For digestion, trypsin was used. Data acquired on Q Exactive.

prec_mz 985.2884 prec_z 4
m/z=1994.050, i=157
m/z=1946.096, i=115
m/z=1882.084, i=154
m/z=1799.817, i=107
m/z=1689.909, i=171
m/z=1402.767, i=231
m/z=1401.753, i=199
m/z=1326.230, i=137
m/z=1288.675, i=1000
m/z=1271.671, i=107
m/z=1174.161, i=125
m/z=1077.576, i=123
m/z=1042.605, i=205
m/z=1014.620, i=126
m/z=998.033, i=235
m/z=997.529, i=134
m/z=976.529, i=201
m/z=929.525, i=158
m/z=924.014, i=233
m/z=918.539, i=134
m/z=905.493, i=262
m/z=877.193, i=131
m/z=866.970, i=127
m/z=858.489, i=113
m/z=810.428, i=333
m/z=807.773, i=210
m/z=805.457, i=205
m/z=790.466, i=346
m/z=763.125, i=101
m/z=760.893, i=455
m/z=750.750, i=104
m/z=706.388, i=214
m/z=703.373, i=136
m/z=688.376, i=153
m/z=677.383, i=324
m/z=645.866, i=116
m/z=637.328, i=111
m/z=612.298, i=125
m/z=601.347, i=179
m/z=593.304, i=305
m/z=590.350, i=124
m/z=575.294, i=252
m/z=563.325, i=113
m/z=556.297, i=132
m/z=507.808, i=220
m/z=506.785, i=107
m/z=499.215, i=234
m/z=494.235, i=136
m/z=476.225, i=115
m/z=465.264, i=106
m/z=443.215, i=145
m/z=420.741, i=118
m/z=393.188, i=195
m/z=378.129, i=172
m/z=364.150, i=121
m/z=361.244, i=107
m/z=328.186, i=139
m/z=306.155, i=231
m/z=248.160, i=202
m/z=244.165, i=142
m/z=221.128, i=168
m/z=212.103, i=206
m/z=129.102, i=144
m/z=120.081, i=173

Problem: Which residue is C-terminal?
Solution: K, lysine.

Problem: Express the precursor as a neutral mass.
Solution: 3937.124 Da, which is the difference m/z − 1.00728 multiplied by 4.

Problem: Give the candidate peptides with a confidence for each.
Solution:
1. M[Oxidation]LRIAKEALTFDDVLLVPAHSTVLPNTADLSTQLTK - 99%

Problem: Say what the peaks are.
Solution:
| m/z | ion |
|---|---|
| 248.160 | y2 |
| 361.244 | y3 |
| 590.350 | y5 |
| 677.383 | y6 |
| 790.466 | y7 |
| 905.493 | y8 |
| 976.529 | y9 |
| 1077.576 | y10 |
| 1288.675 | y12 |
| 1401.753 | y13 |
| 1994.050 | y19 |
| 997.529 | y19++ |
| 601.347 | b5 |
| 858.489 | b7 |
| 929.525 | b8 |
| 465.264 | b8++ |
| 1042.605 | b9 |
| 645.866 | b11++ |
| 703.373 | b12++ |
| 760.893 | b13++ |
| 810.428 | b14++ |
| 866.970 | b15++ |
| 750.750 | b20+++ |
| 129.102 | y1-H2O |
| 420.741 | b7-H2O++ |
| 563.325 | b10-H2O++ |
| 212.103 | PN internal |
| 306.155 | PAH internal |
| 328.186 | DVL internal |
| 364.150 | TFD internal |
| 378.129 | FDD internal |
| 393.188 | PAHS internal |
| 443.215 | DDVL internal |
| 494.235 | PAHST internal |
| 499.215 | PNTAD internal |
| 593.304 | PAHSTV internal |
| 612.298 | PNTADL internal |
| 120.081 | immonium F |
| 998.033 | y19++ isotope |
| 1402.767 | y13 isotope |

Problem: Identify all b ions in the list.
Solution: b5, b7, b8, b9, b11, b12, b13, b14, b15 and b20.